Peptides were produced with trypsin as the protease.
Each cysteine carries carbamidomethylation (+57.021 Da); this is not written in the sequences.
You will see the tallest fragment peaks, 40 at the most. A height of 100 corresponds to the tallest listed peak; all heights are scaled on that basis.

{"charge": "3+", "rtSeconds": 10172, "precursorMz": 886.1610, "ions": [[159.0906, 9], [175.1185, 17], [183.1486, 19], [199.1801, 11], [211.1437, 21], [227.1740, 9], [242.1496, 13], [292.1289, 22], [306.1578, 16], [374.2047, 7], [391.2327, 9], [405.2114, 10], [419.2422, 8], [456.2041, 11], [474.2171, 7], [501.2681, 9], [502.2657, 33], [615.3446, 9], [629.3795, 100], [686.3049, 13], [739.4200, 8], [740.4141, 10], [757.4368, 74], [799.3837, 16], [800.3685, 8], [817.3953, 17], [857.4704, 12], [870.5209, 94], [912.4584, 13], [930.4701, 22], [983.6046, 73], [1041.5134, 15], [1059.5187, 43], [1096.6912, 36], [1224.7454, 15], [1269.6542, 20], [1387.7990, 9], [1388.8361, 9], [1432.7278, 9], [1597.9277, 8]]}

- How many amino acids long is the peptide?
  Residues: 23.

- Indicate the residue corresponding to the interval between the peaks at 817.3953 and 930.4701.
  They sit 113.0748 apart, and that matches leucine or isoleucine (L/I) (residue mass 113.0841).

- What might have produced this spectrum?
  1. TGSEVTELLEPLYQLLLQPLIMR - 0.99

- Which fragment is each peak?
  175.12  y1
183.15  int. PL-CO
199.18  int. LL-CO
211.14  int. PL
227.17  int. LL
242.15  int. QL
292.13  int. YQ
306.16  y2
374.20  int. PLY
405.21  int. LYQ
419.24  y3
456.20  b5-H2O
474.22  b5
502.27  int. PLYQ
615.34  int. PLYQL
629.38  y5
740.41  y6-NH3
757.44  y6
799.38  b8-H2O
817.40  b8
870.52  y7
912.46  b9-H2O
930.47  b9
983.60  y8
1041.51  b10-H2O
1059.52  b10
1096.69  y9
1224.75  y10
1269.65  b12
1387.80  y11
1432.73  b13